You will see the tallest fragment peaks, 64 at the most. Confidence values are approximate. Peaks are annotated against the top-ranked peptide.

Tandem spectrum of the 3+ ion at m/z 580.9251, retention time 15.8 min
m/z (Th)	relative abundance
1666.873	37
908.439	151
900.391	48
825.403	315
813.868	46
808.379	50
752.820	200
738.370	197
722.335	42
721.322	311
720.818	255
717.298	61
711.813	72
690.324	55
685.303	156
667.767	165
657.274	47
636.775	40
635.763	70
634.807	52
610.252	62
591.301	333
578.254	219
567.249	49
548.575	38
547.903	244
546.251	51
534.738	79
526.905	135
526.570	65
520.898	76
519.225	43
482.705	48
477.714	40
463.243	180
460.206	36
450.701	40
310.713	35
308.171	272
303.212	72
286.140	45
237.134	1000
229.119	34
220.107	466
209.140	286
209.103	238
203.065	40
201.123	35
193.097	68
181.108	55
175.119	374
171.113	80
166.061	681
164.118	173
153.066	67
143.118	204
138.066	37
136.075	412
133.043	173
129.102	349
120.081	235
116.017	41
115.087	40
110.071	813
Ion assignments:
- b2, 237.134
- imm(H), 110.071
- y1, 175.119
- y4, 591.301
- y6, 825.403
- y12-CH4SO++ isotope, 721.322
- a2, 209.140
- b3, 308.171
- y12-CH4SO++, 720.818
- y13+++, 547.903
- int. HA, 209.103
- imm(F), 120.081
- y9-CH4SO++, 578.254
- int. AV-CO, 143.118
- y12++, 752.820
- y5, 738.370
- y3, 463.243
- imm(C(cam)), 133.043
- y10++, 667.767
- y11-CH4SO++, 685.303
- y7-CH4SO, 908.439
- int. AV, 171.113
- y2, 303.212
- y10-CH4SO++, 635.763
- y9++, 610.252
- y11++, 717.298
- int. HA-CO, 181.108
- y6-NH3, 808.379
- int. AVD, 286.140
- int. DS, 203.065
- y7-H2O++, 477.714
First choice: VHAVDSC[+57.0215]M[+15.9949]SFQC[+57.0215]KR, 99%
PTMs: carbamidomethylation on C7, oxidation on M8 and carbamidomethylation on C12; Precursor mass error: -0.4 ppm; Matched intensity: 66%; Bonds covered: 11 of 13; Neutral mass: 1739.753 Da; Order not fixed by the main ion series: S6-M8

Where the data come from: The origin of the sample is Homo sapiens. Recorded for this sample: material: urine; clinical group: healthy; extract: protein fraction (ultrafiltration retentate, digested); fraction: fraction 7-9; method: LC-MS/MS, Q Exactive. The peptide ions were fragmented by HCD.